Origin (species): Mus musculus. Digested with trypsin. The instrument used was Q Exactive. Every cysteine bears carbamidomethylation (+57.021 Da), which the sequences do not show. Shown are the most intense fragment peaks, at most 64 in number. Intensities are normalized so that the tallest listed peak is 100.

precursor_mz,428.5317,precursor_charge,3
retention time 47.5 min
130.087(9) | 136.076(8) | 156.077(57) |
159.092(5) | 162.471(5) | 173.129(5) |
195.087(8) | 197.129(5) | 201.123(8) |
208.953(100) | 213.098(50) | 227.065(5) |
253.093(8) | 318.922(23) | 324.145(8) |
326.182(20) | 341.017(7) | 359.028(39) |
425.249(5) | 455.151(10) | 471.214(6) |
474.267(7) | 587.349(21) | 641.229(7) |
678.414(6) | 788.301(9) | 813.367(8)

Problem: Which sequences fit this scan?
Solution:
  FWHDSDAVLGH (very high)

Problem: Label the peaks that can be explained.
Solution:
156.077 y1+
159.092 imm W
195.087 y2-H2O+
213.098 y2+
326.182 y3+
425.249 y4+
455.151 int(HDSD)
471.214 b3+
788.301 b6+
813.367 y8+